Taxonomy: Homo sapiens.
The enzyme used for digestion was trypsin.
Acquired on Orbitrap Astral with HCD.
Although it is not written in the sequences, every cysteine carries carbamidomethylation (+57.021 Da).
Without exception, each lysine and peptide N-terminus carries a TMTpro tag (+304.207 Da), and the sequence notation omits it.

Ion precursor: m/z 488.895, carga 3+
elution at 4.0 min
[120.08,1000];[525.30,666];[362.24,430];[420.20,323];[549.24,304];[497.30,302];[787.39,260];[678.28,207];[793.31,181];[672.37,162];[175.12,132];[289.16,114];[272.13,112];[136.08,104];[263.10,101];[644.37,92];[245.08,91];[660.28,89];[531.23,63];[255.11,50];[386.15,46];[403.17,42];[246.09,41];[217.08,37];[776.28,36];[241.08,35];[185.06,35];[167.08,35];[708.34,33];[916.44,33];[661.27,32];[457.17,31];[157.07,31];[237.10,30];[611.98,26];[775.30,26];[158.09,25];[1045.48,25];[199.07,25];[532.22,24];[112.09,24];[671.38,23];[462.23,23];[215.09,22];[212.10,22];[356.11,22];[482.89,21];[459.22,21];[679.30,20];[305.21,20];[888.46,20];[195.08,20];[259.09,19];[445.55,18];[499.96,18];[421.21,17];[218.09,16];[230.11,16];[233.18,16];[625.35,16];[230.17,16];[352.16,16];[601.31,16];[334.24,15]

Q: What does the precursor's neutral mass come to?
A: 1463.663 Da, from (m/z − 1.00728) × 3.

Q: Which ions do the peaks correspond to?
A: 175.12 y1, 289.16 y2, 420.20 y3, 549.24 y4, 678.28 y5, 793.31 y6, 362.24 b1, 525.30 b2, 672.37 b3, 787.39 b4, 916.44 b5, 1045.48 b6, 158.09 y1-NH3, 272.13 y2-NH3, 403.17 y3-NH3, 531.23 y4-H2O, 532.22 y4-NH3, 660.28 y5-H2O, 775.30 y6-H2O, 776.28 y6-NH3, 334.24 a1, 497.30 a2, 644.37 a3, 482.89 precursor-H2O+++, 218.09 MN-CO internal, 241.08 EE-H2O internal, 245.08 DE internal, 246.09 MN internal, 259.09 EE internal, 263.10 FD internal, 112.09 R-NH3 immonium, 120.08 F immonium, 136.08 Y immonium, 305.21 intact tag

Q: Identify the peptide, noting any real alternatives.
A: {"GYFDEEMNR": "very strong, 99%"}

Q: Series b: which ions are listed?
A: b1, b2, b3, b4, b5 and b6.

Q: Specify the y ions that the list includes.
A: y1, y2, y3, y4, y5 and y6.

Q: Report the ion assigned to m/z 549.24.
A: The annotation at m/z 549.24 is y4, which stands for the last 4 residues (EMNR), charge 1+.

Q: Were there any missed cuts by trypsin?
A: Count: 0.